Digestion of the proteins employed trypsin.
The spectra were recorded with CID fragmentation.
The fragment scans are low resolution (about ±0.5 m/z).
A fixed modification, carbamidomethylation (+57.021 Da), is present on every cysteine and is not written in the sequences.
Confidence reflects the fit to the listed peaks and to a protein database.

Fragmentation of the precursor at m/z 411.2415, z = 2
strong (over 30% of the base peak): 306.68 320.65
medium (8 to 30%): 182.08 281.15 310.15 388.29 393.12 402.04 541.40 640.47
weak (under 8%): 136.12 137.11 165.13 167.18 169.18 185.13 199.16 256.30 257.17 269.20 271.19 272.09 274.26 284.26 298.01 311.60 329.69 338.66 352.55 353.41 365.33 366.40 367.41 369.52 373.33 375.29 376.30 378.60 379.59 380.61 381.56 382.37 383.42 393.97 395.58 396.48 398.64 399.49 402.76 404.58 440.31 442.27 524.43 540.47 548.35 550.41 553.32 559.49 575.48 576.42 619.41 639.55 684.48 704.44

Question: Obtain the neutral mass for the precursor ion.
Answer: Taking the proton mass 1.00728 off the m/z and then multiplying by 2 gives 820.468 Da.

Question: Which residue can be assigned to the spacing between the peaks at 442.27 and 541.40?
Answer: The interval measures 99.13 and matches valine (V), residue mass 99.07.

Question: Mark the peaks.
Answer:
  182.08 y1 +Y
  281.15 y2 +V
  548.35 y5 +PAV
  274.26 b2 +HK[+8.0142]
  442.27 b4 +PA
  541.40 b5 +V
  640.47 b6 +V
  320.65 b6++
  165.13 y1-NH3
  256.30 b2-H2O
  257.17 b2-NH3
  524.43 b5-NH3
  402.04 precursor-H2O++

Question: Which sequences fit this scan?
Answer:
* HK[+8.0142]PAVVY (high, 98%)

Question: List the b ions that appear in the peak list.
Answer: b2, b4, b5 and b6.

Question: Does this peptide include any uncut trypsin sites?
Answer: No, none.

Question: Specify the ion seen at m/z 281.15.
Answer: m/z 281.15 is identified as y2, representing the last 2 residues (VY), charge 1+.